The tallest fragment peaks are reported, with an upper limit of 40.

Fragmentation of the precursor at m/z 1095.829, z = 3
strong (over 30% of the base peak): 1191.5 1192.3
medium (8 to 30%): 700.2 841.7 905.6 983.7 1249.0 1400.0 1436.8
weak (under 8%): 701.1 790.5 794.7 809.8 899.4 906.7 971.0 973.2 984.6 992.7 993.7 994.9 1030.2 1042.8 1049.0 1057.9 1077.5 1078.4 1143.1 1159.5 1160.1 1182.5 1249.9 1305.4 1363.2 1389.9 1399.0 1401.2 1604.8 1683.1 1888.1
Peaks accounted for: {"1191.5": "y21^2", "905.6": "b8", "1249.0": "y22^2", "700.2": "y12^2", "841.7": "y15^2", "906.7": "b8+i", "992.7": "y8", "1604.8": "b14", "790.5": "b7", "1305.4": "y23^2", "993.7": "y8+i"}
Candidate: GEVEFDLDPPENFDPADPHGDPIAFIEM(ox)R
Reliability: 90%
Mods: oxidation on M28
Calculated mass: 3284.4608 Da
Backbone bonds with an ion: 6 of 28
From protein: NADH-ubiquinone oxidoreductase 12 kDa subunit (SELMODRAFT_39227, D8S2W1)
Location: 5-33
Species: Selaginella moellendorffii

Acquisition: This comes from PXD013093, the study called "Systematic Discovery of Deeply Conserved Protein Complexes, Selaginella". Species: Selaginella moellendorffii. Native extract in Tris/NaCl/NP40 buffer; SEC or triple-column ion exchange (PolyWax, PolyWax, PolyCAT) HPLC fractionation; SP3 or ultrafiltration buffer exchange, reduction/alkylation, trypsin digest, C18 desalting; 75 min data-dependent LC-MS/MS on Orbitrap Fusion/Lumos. Experimental condition: run type: fraction series; material: green tissue; extract: native protein extract, size exclusion chromatography; fraction: SEC fraction 06. Proteins were cut into peptides with trypsin. The mass spectrometer used for acquisition was Orbitrap Fusion Lumos. Fragment tolerance: 0.5 m/z.